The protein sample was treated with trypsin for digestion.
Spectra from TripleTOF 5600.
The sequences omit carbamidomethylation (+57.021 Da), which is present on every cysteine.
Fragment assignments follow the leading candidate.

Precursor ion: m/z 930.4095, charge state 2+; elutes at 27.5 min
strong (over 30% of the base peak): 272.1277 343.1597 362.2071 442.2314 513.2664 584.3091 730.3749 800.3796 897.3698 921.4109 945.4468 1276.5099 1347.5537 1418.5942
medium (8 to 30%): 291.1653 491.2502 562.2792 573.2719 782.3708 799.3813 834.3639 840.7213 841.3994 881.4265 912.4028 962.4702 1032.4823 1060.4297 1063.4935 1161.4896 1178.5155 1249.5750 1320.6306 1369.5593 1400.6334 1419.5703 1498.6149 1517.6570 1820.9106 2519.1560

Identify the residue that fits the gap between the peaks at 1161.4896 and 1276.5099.
Spacing 115.0203 -> aspartate (D), residue mass 115.0269.

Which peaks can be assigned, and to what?
b3 (272.1277); y3 (291.1653); b4 (343.1597); y4 (362.2071); b5 (442.2314); y5 (491.2502); b6 (513.2664); y6 (562.2792); b7 (584.3091); y8 (730.3749); b9-H2O (782.3708); y9-H3PO4 (799.3813); b9 (800.3796); parent-H3PO4²⁺ (881.4265); y9 (897.3698); parent-H2O²⁺ (921.4109); b10-H2O (945.4468); y10-H3PO4 (962.4702); b11-H3PO4 (1032.4823); y10 (1060.4297); y11-H3PO4 (1063.4935); y11 (1161.4896); y12-H3PO4 (1178.5155); y13-H3PO4 (1249.5750); y12 (1276.5099); y14-H3PO4 (1320.6306); y13 (1347.5537); b14 (1369.5593); b15-H3PO4 (1400.6334); y14 (1418.5942); b15 (1498.6149); y15 (1517.6570)

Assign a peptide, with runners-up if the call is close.
[+42.0106]-SAAAVAADTYS[+79.9663]PAAEAGSK (99%)

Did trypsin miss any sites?
None were missed.

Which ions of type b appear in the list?
b3, b4, b5, b6, b7, b9, b14 and b15.

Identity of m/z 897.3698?
m/z 897.3698, ion y9, the last 9 residues (SPAAEAGSK), charge 1+.

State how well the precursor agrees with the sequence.
+3.1 ppm, based on a calculated m/z of 930.4066.